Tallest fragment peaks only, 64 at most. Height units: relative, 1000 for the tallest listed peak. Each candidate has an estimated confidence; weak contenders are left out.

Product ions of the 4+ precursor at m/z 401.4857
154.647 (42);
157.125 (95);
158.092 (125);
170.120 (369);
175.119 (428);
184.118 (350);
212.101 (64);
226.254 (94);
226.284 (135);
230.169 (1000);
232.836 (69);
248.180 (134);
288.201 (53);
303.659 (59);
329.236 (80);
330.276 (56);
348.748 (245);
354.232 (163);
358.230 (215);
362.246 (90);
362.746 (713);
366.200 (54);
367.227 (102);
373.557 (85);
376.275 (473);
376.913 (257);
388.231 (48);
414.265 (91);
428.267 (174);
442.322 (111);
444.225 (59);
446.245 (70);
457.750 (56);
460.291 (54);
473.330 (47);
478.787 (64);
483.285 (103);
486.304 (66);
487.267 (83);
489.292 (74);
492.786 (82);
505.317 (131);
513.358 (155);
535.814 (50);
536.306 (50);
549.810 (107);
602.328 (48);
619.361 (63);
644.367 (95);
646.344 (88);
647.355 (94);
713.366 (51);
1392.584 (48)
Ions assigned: b(1) 2+ at 184.118, cleaved tag at 230.169, b(2)-NH3 2+ at 354.232, b(2) 2+ at 362.746, b(1) at 367.227, y(1) at 376.275, b(3) 2+ at 428.267, b(4) 2+ at 492.786, y(2) at 505.317, b(5) 2+ at 549.810, y(3)-NH3 at 602.328, y(3) at 619.361
Proposed peptide: (tmt)-HK(tmt)MENEK(tmt) - 99%
Mods: a TMT 6/10/11-plex tag on the N-terminus, a TMT 6/10/11-plex tag on K2 and a TMT 6/10/11-plex tag on K7
Theoretical neutral mass: 1601.9168 Da
Mass error: -1.9 ppm
Precursor neutral mass: 1601.914 Da

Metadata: Taxonomy: Homo sapiens. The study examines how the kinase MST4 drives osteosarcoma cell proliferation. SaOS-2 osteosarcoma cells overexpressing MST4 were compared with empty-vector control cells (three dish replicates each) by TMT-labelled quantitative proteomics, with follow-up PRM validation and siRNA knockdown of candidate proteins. The sample: strain: SaOS-2; material: osteosarcoma cells; tmt mix: MST4 overexpression and empty vector control, three replicates each. Protein cleavage by trypsin. The instrument was Orbitrap Fusion, and the fragmentation method was HCD.